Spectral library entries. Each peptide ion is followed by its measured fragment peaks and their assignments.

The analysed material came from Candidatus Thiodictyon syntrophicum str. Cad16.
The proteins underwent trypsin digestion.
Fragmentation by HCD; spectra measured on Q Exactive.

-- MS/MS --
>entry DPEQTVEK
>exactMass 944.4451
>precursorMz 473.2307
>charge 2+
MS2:
125.072 = 0.065
129.103 = 0.279 (y1-H2O)
130.087 = 0.369 (y1-NH3)
136.076 = 0.047
143.082 = 0.045
147.113 = 0.512 (y1)
167.082 = 0.075
173.129 = 0.058
175.120 = 0.118
185.093 = 1.000 (a2)
189.088 = 0.097
195.077 = 0.256 (b2-H2O)
199.108 = 0.064 (internal-PE-CO)
212.103 = 0.065 (internal-QT-H2O)
213.088 = 0.270 (b2)
216.715 = 0.046
219.576 = 0.045
227.103 = 0.089 (internal-PE)
229.118 = 0.052 (internal-VE)
230.113 = 0.052 (internal-QT)
239.806 = 0.051
240.099 = 0.133
240.135 = 0.077
244.094 = 0.047
244.130 = 0.088
258.145 = 0.572 (y2-H2O)
263.270 = 0.050
272.136 = 0.080
276.156 = 0.342 (y2)
286.256 = 0.055
303.179 = 0.070
307.093 = 0.094
317.276 = 0.050
317.403 = 0.055
323.136 = 0.078
324.120 = 0.056 (b3-H2O)
333.188 = 0.064
336.196 = 0.069
341.147 = 0.110
342.132 = 0.102 (b3)
355.163 = 0.078 (internal-PEQ)
375.226 = 0.339 (y3)
385.914 = 0.055
394.209 = 0.059
399.211 = 0.337
400.195 = 0.074
415.718 = 0.781 (y7++)
417.190 = 0.055
440.214 = 0.068
449.163 = 0.079
455.713 = 0.115
476.274 = 0.401 (y4)
528.169 = 0.114
529.152 = 0.095
560.280 = 0.369
587.307 = 0.339 (y5-NH3)
604.333 = 0.404 (y5)
671.386 = 0.072
689.325 = 0.135
715.364 = 0.206 (y6-H2O)
733.374 = 0.879 (y6)
830.434 = 0.084 (y7)
874.374 = 0.077
931.266 = 0.067
Est. probability: 99%

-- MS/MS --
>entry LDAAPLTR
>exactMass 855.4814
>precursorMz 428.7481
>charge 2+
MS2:
130.086 = 0.046
143.118 = 0.109
147.112 = 0.054
151.589 = 0.049
157.133 = 0.073
175.119 = 0.467 (y1)
183.112 = 0.247
183.149 = 0.098
185.091 = 0.070
185.165 = 0.096
201.123 = 0.379 (a2)
208.953 = 0.072
221.164 = 0.371
221.586 = 0.056
224.141 = 0.057
229.118 = 0.649 (b2)
243.655 = 0.120 (y4++)
245.129 = 0.080
249.098 = 0.074
270.109 = 0.063
270.192 = 0.055
300.155 = 0.253 (b3)
314.674 = 0.151
325.188 = 0.066
329.180 = 0.062
354.670 = 0.068
359.028 = 0.331
410.197 = 0.134
410.904 = 0.074
416.222 = 0.192
416.261 = 0.318
469.277 = 0.104 (y4-NH3)
486.303 = 1.000 (y4)
496.117 = 0.060
531.287 = 0.245
557.340 = 0.154 (y5)
628.338 = 0.327
628.385 = 0.580
743.405 = 0.434 (y7)
Est. probability: 99%

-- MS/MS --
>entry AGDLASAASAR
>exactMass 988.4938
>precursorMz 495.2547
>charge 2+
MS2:
124.677 = 0.022
129.066 = 0.135 (b2)
132.588 = 0.029
139.728 = 0.020
157.134 = 0.027
158.092 = 0.039 (y1-NH3)
159.113 = 0.056
166.178 = 0.023
169.098 = 0.025
172.108 = 0.043
175.119 = 0.153 (y1)
182.081 = 0.162
184.424 = 0.028
192.960 = 0.031
198.616 = 0.026
201.123 = 0.053 (internal-DL-CO)
212.103 = 0.045
225.967 = 0.027
226.196 = 0.030
229.119 = 0.054 (internal-DL)
244.093 = 0.682 (b3)
244.130 = 0.061
245.377 = 0.030
270.108 = 0.032
286.104 = 0.033
286.141 = 0.042 (internal-GDL)
296.312 = 0.032
315.130 = 0.073
316.161 = 0.054 (y3-NH3)
329.182 = 0.238 (a4)
333.190 = 0.038 (y3)
355.197 = 0.040
357.176 = 0.039 (b4)
375.492 = 0.035
400.220 = 0.071 (a5)
403.873 = 0.040
404.225 = 0.229 (y4)
428.215 = 0.039 (b5)
457.252 = 0.050 (y5-H2O)
475.264 = 0.308 (y5)
562.295 = 0.970 (y6)
615.319 = 0.068 (y7-H2O)
633.332 = 1.000 (y7)
746.416 = 0.166 (y8)
Est. probability: 99%

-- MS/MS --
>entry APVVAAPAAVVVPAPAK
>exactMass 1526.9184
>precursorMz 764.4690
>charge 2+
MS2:
120.081 = 0.046
129.102 = 0.042 (y1-H2O)
130.050 = 0.052
141.102 = 0.183 (a2)
147.076 = 0.056
169.097 = 0.413 (b2)
169.133 = 0.099 (internal-PV-CO)
171.112 = 0.051 (internal-VA)
173.129 = 0.046
175.086 = 0.078
187.071 = 0.053
187.107 = 0.051
197.128 = 0.210 (internal-PV)
199.071 = 0.038
201.123 = 0.110 (y2-NH3)
240.134 = 0.107 (internal-AAP)
243.097 = 0.045
244.093 = 0.050
268.165 = 0.458 (b3)
270.144 = 0.063
270.180 = 0.056 (internal-VVA)
284.124 = 0.082
286.139 = 0.195
290.636 = 0.041
296.197 = 0.281 (internal-PVV)
298.139 = 0.188
311.207 = 0.073
315.202 = 0.282 (y3)
318.107 = 0.047
339.202 = 0.297 (internal-VAAP)
339.239 = 0.095 (a4)
367.233 = 0.471 (b4)
387.186 = 0.079
393.248 = 0.054
399.187 = 0.110
410.238 = 0.085
410.276 = 0.200 (a5)
431.192 = 0.061
438.270 = 0.616 (b5)
464.286 = 0.070
481.311 = 0.085 (a6)
483.292 = 0.660 (y5)
509.306 = 0.377 (b6)
512.371 = 0.048
518.226 = 0.081
533.745 = 0.106
534.248 = 0.332
537.338 = 0.192 (internal-PAAVVV)
558.895 = 0.049
582.362 = 0.062 (y6)
584.770 = 0.084
681.429 = 0.064 (y7)
780.500 = 0.059 (y8)
783.366 = 0.064
899.396 = 0.076
970.435 = 0.090
1019.625 = 1.000 (y11)
1066.474 = 0.312
1067.484 = 0.730
1079.485 = 0.208
1090.662 = 0.189 (y12)
1161.699 = 0.398 (y13)
1260.766 = 0.081 (y14)
1448.535 = 0.065
Est. probability: 99%

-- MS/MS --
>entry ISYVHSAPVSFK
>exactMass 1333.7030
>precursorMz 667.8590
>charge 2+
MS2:
120.081 = 0.172 (imm(F))
125.788 = 0.042
126.251 = 0.041
126.414 = 0.040
129.102 = 0.130 (y1-H2O)
130.086 = 0.118 (y1-NH3)
136.076 = 0.719 (imm(Y))
137.834 = 0.049
145.473 = 0.046
147.113 = 0.178 (y1)
149.552 = 0.050
152.441 = 0.044
155.082 = 0.077
163.872 = 0.053
174.433 = 0.058
185.175 = 0.055
201.123 = 0.093 (b2)
225.043 = 0.103
235.144 = 0.090
266.645 = 0.072
285.009 = 0.100
294.181 = 0.185 (y2)
301.107 = 0.063
346.175 = 0.494 (b3-H2O)
359.028 = 0.783
363.202 = 0.089 (y3-H2O)
364.187 = 0.317 (b3)
381.213 = 0.339 (y3)
391.078 = 0.080
427.728 = 0.161 (y8-H2O++)
429.089 = 0.133
436.735 = 0.494 (y8++)
447.863 = 0.103
477.262 = 0.088 (y9-H2O++)
577.333 = 0.591 (y5)
600.316 = 0.116 (b5)
611.317 = 0.261 (y11++)
648.372 = 0.461 (y6)
658.855 = 0.167 (precursor-H2O++)
735.402 = 0.596 (y7)
758.380 = 0.151 (b7)
872.464 = 1.000 (y8)
931.372 = 0.084
971.529 = 0.168 (y9)
1038.637 = 0.099
1162.284 = 0.101
1162.678 = 0.103
1221.620 = 0.128 (y11)
1290.064 = 0.102
Est. probability: 99%